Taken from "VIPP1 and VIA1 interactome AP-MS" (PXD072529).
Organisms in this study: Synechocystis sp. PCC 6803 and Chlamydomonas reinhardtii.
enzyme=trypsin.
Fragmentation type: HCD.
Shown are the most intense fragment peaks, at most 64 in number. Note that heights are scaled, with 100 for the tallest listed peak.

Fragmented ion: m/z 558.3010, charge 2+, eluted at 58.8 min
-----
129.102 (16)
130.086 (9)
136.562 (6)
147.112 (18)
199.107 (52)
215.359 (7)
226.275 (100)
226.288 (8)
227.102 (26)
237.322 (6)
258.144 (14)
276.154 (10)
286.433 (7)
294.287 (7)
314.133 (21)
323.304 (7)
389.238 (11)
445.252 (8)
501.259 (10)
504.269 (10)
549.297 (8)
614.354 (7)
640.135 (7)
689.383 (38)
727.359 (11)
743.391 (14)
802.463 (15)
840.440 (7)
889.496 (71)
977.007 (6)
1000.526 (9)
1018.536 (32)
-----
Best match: PESIGKDIEK
Assignment confidence: near certain
Also possible: none
Mods: none | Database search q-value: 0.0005 | Protein: Small ribosomal subunit protein eS1 (CHLREDRAFT_168484, A8HS48) | Protein positions: 190-199 | Organism: Chlamydomonas reinhardtii | Neutral mass: 1114.587 Da | Termini: one end was not made by the enzyme
Identified fragments:
147.112	y1 +K
276.154	y2 +E
389.238	y3 +I
504.269	y4 +D
689.383	y6 +GK
802.463	y7 +I
889.496	y8 +S
445.252	y8++
1018.536	y9 +E
227.102	b2 +PE
314.133	b3 +S
727.359	b7
840.440	b8 +I
129.102	y1-H2O
130.086	y1-NH3
258.144	y2-H2O
614.354	y5-H2O
1000.526	y9-H2O
501.259	y9-NH3++
199.107	a2
549.297	prec-H2O++